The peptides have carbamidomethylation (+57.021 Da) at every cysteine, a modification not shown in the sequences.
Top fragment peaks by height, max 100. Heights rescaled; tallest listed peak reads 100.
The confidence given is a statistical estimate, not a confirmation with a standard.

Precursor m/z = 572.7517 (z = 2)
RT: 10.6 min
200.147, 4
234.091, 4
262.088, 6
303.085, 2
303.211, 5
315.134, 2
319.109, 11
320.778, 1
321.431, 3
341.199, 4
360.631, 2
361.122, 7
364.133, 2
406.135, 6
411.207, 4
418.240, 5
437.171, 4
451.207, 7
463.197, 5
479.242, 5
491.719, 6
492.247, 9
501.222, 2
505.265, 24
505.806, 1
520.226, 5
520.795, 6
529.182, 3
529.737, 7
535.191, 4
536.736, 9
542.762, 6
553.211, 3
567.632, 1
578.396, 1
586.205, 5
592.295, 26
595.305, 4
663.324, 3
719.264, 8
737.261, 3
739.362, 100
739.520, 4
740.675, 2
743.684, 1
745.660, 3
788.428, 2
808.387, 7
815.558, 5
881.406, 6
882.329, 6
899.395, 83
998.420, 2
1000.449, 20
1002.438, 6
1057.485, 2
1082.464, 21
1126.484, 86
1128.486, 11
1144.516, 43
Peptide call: SGTCFSSDGVK, 99%
Modifications: only the fixed ones
Monoisotopic mass: 1143.4866 Da
Precursor error: +1.9 ppm
Matched intensity: 48%
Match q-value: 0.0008
Peptide ends: one end was not made by the enzyme
Peak identities: 505.265 (y5) | 592.295 (y6) | 739.362 (y7) | 899.395 (y8) | 1000.449 (y9) | 406.135 (b4) | 553.211 (b5) | 491.719 (y9-H2O^2) | 520.226 (y10-H2O^2) | 535.191 (b5-H2O) | 234.091 (internal-TC-CO) | 262.088 (internal-TC) | 319.109 (internal-GTC) | 437.171 (internal-FSSD)

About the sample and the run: Species: Phytophthora nicotianae. For digestion, trypsin was used. Instrument = timsTOF Pro.